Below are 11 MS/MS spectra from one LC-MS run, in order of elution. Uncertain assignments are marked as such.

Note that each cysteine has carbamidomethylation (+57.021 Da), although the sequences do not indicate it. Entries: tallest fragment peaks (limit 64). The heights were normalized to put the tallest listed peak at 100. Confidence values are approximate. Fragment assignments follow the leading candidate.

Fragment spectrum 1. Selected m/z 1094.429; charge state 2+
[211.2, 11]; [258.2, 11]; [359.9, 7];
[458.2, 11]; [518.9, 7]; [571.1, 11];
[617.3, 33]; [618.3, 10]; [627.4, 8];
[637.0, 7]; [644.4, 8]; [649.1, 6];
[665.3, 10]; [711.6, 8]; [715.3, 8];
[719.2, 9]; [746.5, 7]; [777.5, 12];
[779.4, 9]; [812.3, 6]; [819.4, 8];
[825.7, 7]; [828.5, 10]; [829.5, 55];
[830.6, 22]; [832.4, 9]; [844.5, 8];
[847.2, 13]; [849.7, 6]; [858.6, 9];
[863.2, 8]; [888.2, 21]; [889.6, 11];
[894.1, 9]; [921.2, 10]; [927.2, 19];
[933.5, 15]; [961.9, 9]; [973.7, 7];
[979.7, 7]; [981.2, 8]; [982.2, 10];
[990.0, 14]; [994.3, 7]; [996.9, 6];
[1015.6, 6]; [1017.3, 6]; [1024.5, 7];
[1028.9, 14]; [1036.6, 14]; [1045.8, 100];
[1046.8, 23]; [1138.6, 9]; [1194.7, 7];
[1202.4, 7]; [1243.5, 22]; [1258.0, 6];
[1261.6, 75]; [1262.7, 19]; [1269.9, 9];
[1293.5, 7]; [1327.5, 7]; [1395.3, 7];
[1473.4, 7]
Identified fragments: 715.3: y6, 927.2: y8, 981.2: y17^2, 458.2: b4, 644.4: b6, 888.2: b8, 1017.3: b9, 1261.6: b11, 1473.4: b13, 617.3: y6-H3PO4, 812.3: y7-H2O, 829.5: y8-H3PO4, 1024.5: y9-H2O, 1202.4: y11-H3PO4, 211.2: b2-NH3, 627.4: b6-NH3, 1243.5: b11-H2O, 1045.8: prec-H3PO4^2, 618.3: y6-H3PO4 iso1, 830.6: y8-H3PO4 iso1, 1262.7: b11 iso1
Sequence: ARDDADEDEEDPDT[+79.9663]RSSGK
Posterior probability: 0.50
Other possibilities: ARDDADEDEEDPDTRSS[+79.9663]GK - 0.20; ARDDADEDEEDPDTRS[+79.9663]SGK - 0.15
Neutral mass: 2186.843 Da

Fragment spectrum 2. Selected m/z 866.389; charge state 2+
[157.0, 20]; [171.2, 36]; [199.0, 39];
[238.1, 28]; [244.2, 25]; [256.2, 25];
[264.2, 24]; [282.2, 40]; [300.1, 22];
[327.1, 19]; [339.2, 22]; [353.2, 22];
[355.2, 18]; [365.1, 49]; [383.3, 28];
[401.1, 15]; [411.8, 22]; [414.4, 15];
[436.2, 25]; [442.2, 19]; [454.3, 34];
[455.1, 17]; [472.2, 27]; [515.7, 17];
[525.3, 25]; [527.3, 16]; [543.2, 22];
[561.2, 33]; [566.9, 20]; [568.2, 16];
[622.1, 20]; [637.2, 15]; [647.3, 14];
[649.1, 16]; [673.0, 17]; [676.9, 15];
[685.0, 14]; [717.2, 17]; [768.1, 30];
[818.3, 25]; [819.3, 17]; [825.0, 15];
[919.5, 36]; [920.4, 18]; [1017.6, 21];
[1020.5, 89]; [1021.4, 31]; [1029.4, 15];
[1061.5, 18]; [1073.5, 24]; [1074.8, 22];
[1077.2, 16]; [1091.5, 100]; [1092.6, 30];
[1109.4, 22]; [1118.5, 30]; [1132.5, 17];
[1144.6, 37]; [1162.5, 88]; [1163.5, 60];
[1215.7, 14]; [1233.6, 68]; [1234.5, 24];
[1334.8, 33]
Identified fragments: 561.2: y5, 1017.6: y9, 1118.5: y10, 199.0: b2, 300.1: b3, 401.1: b4, 472.2: b5, 543.2: b6, 157.0: y1-H2O, 244.2: y2-H2O, 717.2: y7-H3PO4, 818.3: y8-H3PO4, 919.5: y9-H3PO4, 1020.5: y10-H3PO4, 1091.5: y11-H3PO4, 1162.5: y12-H3PO4, 1233.6: y13-H3PO4, 1334.8: y14-H3PO4, 282.2: b3-H2O, 383.3: b4-H2O, 454.3: b5-H2O, 525.3: b6-H2O, 1073.5: b12-H3PO4, 171.2: a2, 819.3: y8-H3PO4 iso1, 920.4: y9-H3PO4 iso1, 1021.4: y10-H3PO4 iso1, 1092.6: y11-H3PO4 iso1, 1163.5: y12-H3PO4 iso1, 1234.5: y13-H3PO4 iso1
Sequence: TPTTAAATTTSS[+79.9663]NANSR
Posterior probability: 0.40
Other possibilities: TPTTAAATTTS[+79.9663]SNANSR - 0.30; TPTTAAATTT[+79.9663]SSNANSR - 0.15; TPTTAAATTTSSNANS[+79.9663]R - 0.10
Neutral mass: 1730.763 Da

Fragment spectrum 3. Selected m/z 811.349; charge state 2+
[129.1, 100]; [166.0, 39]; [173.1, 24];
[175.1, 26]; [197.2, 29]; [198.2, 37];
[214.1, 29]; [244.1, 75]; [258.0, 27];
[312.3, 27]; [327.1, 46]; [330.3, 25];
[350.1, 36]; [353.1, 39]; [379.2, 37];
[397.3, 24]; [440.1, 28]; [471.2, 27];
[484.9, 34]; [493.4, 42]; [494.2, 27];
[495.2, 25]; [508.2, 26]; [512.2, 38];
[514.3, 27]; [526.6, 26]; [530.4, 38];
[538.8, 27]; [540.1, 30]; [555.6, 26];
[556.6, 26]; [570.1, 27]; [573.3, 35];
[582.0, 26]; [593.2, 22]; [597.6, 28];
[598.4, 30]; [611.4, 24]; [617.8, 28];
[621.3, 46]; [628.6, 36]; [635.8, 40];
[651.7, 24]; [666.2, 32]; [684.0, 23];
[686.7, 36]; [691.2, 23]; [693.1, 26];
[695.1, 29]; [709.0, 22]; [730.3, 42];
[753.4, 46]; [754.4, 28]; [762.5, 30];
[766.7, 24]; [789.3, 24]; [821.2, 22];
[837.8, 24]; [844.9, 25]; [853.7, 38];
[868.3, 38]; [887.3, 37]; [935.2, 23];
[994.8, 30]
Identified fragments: 244.1: y2, 512.2: y4, 597.6: y10^2, 753.4: b7, 868.3: b8, 129.1: y1-H2O, 327.1: y3-H3PO4, 353.1: b3-H2O, 214.1: a2, 762.5: prec-H3PO4^2
Sequence: KIEGGST[+79.9663]DIEST[+79.9663]PK
Posterior probability: 0.45
Other possibilities: KIEGGS[+79.9663]TDIEST[+79.9663]PK - 0.30; KIEGGST[+79.9663]DIES[+79.9663]TPK - 0.10; KIEGGS[+79.9663]TDIES[+79.9663]TPK - 0.10
Neutral mass: 1620.683 Da

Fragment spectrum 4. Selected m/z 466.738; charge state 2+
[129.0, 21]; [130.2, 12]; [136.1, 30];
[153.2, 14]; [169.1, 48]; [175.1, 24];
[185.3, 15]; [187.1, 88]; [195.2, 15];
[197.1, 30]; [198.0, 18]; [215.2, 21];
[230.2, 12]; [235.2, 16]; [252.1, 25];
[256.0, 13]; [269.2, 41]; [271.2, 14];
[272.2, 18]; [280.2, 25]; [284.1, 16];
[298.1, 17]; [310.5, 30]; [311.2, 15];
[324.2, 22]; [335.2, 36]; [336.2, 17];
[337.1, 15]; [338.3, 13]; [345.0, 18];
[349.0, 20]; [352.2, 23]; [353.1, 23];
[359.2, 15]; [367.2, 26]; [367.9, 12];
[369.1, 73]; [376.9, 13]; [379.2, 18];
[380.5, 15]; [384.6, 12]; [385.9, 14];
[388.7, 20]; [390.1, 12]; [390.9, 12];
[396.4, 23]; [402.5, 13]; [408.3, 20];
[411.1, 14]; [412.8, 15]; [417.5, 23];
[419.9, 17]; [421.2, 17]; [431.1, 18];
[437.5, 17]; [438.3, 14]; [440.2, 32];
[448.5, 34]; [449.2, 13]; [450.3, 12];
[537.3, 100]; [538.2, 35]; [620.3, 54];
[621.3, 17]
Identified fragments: 175.1: y1, 272.2: y2, 369.1: y3, 440.2: y4, 537.3: y5, 269.2: y5^2, 215.2: b2, 620.3: y6-H3PO4, 197.1: b2-H2O, 298.1: b3-H3PO4, 187.1: a2, 538.2: y5 iso1, 621.3: y6-H3PO4 iso1
Sequence: TLT[+79.9663]PAPPR
Posterior probability: 0.95
Modified residues: phosphorylation on T3
Bonds covered: 6 of 7
Neutral mass: 931.461 Da

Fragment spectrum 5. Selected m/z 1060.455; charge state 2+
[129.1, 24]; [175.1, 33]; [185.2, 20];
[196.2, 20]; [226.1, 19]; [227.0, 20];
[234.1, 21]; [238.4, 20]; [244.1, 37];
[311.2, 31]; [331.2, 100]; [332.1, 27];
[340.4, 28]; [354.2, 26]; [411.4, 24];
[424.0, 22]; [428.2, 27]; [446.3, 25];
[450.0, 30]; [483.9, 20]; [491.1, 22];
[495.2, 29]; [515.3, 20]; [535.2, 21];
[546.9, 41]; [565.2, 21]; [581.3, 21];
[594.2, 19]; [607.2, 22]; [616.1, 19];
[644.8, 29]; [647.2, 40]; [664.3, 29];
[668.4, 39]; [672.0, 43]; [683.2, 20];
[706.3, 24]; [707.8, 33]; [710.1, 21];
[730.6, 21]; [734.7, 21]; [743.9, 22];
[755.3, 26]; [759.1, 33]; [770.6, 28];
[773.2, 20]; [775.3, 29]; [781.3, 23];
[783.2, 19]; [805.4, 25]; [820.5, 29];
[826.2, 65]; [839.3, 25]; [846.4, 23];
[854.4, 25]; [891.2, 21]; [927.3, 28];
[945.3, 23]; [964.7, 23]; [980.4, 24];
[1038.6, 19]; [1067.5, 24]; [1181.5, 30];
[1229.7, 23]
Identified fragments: 234.1: y2, 331.2: y3, 446.3: y4, 820.5: y8, 980.4: y9, 1067.5: y10, 1181.5: y11, 175.1: b2, 129.1: y1-H2O, 428.2: y4-H2O, 244.1: b3-H3PO4, 565.2: b5-H2O, 826.2: b7 or y15^2
Sequence: SSS[+79.9663]QLDQLNSCSSVTDPSK
Posterior probability: 0.65
Other possibilities: S[+79.9663]SSQLDQLNSCSSVTDPSK - 0.25; SS[+79.9663]SQLDQLNSCSSVTDPSK - 0.10
Neutral mass: 2118.895 Da

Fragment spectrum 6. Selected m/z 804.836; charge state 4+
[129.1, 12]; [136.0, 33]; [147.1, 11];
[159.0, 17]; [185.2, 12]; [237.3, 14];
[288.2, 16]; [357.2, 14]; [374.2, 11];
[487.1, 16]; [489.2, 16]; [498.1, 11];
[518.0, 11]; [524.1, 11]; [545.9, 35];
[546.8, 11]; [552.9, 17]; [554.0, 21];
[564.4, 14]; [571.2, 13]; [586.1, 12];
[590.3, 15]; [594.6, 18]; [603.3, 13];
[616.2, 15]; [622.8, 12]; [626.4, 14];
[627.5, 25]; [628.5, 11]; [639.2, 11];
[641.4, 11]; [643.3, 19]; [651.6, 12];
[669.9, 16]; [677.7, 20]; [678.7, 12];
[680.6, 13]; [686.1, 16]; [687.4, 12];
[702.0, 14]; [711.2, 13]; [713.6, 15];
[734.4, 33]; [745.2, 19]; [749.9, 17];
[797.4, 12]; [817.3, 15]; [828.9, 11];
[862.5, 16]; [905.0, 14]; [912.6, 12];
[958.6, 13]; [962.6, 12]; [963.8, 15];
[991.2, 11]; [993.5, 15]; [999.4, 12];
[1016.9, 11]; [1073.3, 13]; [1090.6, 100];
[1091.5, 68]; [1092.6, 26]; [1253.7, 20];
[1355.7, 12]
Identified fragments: 147.1: y1, 734.4: y6, 862.5: y7, 993.5: y8, 1090.6: y9, 545.9: y9^2, 1253.7: y10, 627.5: y10^2, 713.6: y12^2, 828.9: y15^2, 1073.3: b8, 745.2: b12^2, 129.1: y1-H2O, 603.3: b10-H3PO4^2, 552.9: b9-H3PO4^2 or y15^3, 136.0: imm. Y, 1091.5: y9 iso1
Sequence: M[+15.9949]S[+79.9663]DEEHTFETADAGSSATYPMQCSALRK
Posterior probability: 0.50
Other possibilities: M[+15.9949]SDEEHTFET[+79.9663]ADAGSSATYPMQCSALRK - 0.25; M[+15.9949]SDEEHT[+79.9663]FETADAGSSATYPMQCSALRK - 0.15
Neutral mass: 3215.315 Da

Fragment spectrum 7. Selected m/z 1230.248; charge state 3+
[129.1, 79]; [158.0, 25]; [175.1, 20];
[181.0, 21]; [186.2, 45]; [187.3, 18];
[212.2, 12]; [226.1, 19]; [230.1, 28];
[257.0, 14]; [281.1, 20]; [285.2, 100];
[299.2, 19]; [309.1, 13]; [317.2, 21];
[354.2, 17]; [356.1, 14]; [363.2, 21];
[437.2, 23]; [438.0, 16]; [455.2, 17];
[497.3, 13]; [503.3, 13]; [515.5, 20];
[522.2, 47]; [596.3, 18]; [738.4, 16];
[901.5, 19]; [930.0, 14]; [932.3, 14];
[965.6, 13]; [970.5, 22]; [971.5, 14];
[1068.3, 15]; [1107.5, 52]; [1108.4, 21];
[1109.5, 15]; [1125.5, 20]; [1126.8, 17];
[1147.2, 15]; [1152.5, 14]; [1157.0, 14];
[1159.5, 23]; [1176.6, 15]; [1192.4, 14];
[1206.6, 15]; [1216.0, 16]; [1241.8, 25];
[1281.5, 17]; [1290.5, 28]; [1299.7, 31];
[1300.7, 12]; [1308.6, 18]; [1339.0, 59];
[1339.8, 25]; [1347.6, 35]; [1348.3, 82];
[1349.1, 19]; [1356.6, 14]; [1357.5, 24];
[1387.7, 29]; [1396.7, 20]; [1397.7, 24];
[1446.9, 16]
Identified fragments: 175.1: y1, 522.2: y4, 738.4: y6, 901.5: y7, 1068.3: y8, 1308.6: y24^2, 1357.5: y25^2, 186.2: b2, 285.2: b3, 1241.8: b12, 970.5: y8-H3PO4, 1107.5: y9-H3PO4, 1206.6: y10-H3PO4, 1299.7: y24-H2O^2, 1348.3: y25-H2O^2, 354.2: b4-H2O, 455.2: b5-H2O, 1152.5: b11-H2O, 158.0: a2 or y1-NH3, 971.5: y8-H3PO4 iso1, 1108.4: y9-H3PO4 iso1
Sequence: NAVSTKPT[+79.9663]PPPAPEASAESGLSSKVHS[+79.9663]YTDLAYR
Posterior probability: 0.35
Other possibilities: NAVS[+79.9663]TKPTPPPAPEASAESGLSSKVHS[+79.9663]YTDLAYR - 0.15; NAVST[+79.9663]KPTPPPAPEASAESGLSSKVHS[+79.9663]YTDLAYR - 0.10
Neutral mass: 3687.722 Da

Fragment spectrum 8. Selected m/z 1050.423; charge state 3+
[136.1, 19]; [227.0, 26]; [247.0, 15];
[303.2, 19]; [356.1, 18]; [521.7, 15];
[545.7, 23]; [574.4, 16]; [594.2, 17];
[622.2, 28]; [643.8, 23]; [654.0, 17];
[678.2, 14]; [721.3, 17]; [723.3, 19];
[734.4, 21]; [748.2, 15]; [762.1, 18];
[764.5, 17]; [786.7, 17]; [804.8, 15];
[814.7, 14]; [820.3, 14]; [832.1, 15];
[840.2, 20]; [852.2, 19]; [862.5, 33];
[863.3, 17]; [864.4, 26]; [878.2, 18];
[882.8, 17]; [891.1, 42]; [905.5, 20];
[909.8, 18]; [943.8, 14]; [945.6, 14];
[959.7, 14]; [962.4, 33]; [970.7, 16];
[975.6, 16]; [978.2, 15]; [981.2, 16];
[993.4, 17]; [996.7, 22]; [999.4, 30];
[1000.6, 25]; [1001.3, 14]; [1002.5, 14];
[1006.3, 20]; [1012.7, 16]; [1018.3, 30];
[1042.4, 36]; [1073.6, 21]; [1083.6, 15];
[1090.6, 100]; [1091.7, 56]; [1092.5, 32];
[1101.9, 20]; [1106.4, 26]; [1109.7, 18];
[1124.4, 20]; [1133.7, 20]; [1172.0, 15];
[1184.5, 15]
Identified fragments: 303.2: y2, 574.4: y5, 734.4: y6, 862.5: y7, 993.4: y8, 1090.6: y9, 864.4: y16^2, 678.2: b5, 1006.3: b7, 975.6: y8-H2O, 1073.6: y9-NH3, 962.4: y26-H3PO4^3, 136.1: imm. Y, 863.3: y7 iso1, 1091.7: y9 iso1
Sequence: S[+79.9663]DEEHT[+79.9663]FETADAGSSATYPMQCSALRK
Posterior probability: 0.35
Other possibilities: S[+79.9663]DEEHTFET[+79.9663]ADAGSSATYPMQCSALRK - 0.25; S[+79.9663]DEEHTFETADAGSS[+79.9663]ATYPMQCSALRK - 0.10; S[+79.9663]DEEHTFETADAGS[+79.9663]SATYPMQCSALRK - 0.05
Neutral mass: 3148.247 Da

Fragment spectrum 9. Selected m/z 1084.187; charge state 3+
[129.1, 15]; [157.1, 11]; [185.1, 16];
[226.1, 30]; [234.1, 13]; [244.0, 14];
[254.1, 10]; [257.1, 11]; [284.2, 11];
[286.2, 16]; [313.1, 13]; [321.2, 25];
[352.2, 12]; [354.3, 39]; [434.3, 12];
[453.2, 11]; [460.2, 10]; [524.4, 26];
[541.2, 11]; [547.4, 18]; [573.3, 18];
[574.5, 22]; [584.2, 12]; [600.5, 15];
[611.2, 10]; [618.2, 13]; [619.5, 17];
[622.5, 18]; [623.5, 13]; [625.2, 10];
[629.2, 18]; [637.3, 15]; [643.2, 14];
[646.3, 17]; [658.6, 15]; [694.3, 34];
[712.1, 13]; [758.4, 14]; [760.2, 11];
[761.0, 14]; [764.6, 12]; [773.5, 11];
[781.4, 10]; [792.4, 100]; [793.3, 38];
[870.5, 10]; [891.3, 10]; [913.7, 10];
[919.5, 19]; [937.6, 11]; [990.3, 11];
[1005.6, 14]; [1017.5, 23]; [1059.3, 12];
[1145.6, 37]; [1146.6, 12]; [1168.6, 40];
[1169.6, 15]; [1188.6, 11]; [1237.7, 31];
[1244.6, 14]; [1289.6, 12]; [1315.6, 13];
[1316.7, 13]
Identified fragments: 234.1: y2, 321.2: y3, 434.3: y4, 547.4: y5, 646.3: y6, 870.5: y8, 1168.6: y11, 629.2: b5, 792.4: b6, 1017.5: b8, 1145.6: b9, 573.3: b9^2, 1244.6: b10, 1315.6: b11, 658.6: b11^2, 1237.7: y12-H3PO4, 619.5: y12-H3PO4^2, 226.1: b2-H3PO4, 313.1: b3-H3PO4, 157.1: b3-H3PO4^2, 611.2: b5-H2O, 694.3: b6-H3PO4, 524.4: b9-H3PO4^2, 129.1: a1 or y1-H2O, 460.2: b4-H3PO4 or b8-H3PO4^2, 541.2: b4-NH3 or y15^3, 919.5: b8-H3PO4 or y18-H3PO4^2, 793.3: b6 iso1, 1169.6: y11 iso1, 1316.7: b11 iso1
Sequence: RS[+79.9663]SFAYPQQVAITTTPSS[+79.9663]PNSSHVLLSSK
Posterior probability: 0.45
Other possibilities: RSS[+79.9663]FAYPQQVAITTTPSS[+79.9663]PNSSHVLLSSK - 0.40
Neutral mass: 3249.539 Da

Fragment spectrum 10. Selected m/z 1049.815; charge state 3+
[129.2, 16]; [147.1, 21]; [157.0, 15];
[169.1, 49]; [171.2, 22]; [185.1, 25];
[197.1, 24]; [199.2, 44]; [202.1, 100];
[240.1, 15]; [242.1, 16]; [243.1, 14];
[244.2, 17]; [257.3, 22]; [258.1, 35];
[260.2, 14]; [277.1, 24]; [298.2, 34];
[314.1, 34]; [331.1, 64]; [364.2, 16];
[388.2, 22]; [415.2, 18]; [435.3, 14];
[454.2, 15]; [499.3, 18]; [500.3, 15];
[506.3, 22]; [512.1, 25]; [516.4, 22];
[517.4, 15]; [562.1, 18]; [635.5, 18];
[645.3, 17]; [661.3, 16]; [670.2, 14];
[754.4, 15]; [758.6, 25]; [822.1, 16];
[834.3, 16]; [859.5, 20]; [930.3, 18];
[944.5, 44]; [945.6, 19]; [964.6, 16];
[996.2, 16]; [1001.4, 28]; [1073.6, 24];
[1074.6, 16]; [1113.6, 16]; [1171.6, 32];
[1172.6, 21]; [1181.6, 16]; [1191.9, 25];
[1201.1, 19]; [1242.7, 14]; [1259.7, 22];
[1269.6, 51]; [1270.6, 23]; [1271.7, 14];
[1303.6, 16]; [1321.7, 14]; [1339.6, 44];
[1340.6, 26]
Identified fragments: 147.1: y1, 388.2: y3, 516.4: y4, 645.3: y5, 758.6: y6, 944.5: y8, 1073.6: y9, 1269.6: y11, 635.5: y11^2, 202.1: b2, 331.1: b3, 257.3: y2-H2O, 499.3: y4-NH3, 1113.6: y20-H3PO4^2, 185.1: b2-NH3, 314.1: b3-NH3, 945.6: y8 iso1, 1074.6: y9 iso1, 1270.6: y11 iso1
Sequence: SNEFGDSSES[+79.9663]SVRESSIPVEGELEQLQK
Posterior probability: 0.30
Other possibilities: SNEFGDSSESS[+79.9663]VRESSIPVEGELEQLQK - 0.25; SNEFGDSSESSVRES[+79.9663]SIPVEGELEQLQK - 0.10; SNEFGDSSESSVRESS[+79.9663]IPVEGELEQLQK - 0.10
Neutral mass: 3146.423 Da

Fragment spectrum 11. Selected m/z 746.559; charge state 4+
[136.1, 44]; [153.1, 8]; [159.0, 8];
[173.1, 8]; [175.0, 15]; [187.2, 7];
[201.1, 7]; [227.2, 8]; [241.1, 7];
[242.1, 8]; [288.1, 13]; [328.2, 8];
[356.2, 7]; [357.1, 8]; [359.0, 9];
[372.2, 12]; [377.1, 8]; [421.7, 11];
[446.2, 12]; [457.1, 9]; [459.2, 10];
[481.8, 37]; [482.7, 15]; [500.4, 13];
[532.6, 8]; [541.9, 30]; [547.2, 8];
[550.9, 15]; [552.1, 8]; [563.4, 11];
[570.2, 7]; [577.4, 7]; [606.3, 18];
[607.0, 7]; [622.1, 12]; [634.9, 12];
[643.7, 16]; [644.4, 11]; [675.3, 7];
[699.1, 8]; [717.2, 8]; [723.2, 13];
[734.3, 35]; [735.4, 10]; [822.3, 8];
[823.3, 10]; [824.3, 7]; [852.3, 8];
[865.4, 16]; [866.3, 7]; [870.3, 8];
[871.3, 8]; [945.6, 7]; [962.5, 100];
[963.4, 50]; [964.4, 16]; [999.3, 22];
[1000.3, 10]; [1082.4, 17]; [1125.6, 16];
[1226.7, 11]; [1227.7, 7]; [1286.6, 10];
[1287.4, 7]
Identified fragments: 175.0: y1, 288.1: y2, 446.2: y4, 606.3: y5, 734.3: y6, 865.4: y7, 962.5: y8, 481.8: y8^2, 563.4: y9^2, 1082.4: y20^2, 356.2: b3-H3PO4, 723.2: b6-H3PO4, 999.3: b8-H3PO4, 500.4: b8-H3PO4^2, 550.9: b9-H3PO4^2, 643.7: b11-H3PO4^2, 1125.6: b20^2 or y9, 136.1: imm. Y, 735.4: y6 iso1, 866.3: y7 iso1, 963.4: y8 iso1, 1000.3: b8-H3PO4 iso1
Sequence: [+42.0106]-S[+79.9663]DEEHTFETADAGSSATYPMQCSALR
Posterior probability: 0.85
Other possibilities: [+42.0106]-SDEEHT[+79.9663]FETADAGSSATYPMQCSALR - 0.15
Modified residues: acetylation on the N-terminus and phosphorylation on S1
Bonds covered: 9 of 25
Neutral mass: 2982.207 Da

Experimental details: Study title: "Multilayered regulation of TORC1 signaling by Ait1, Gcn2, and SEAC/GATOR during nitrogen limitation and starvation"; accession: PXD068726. Sample source (organism): Saccharomyces cerevisiae. Digestion of the proteins employed trypsin. Analysis was carried out on Orbitrap Fusion Lumos. Fragment tolerance: 0.5 m/z.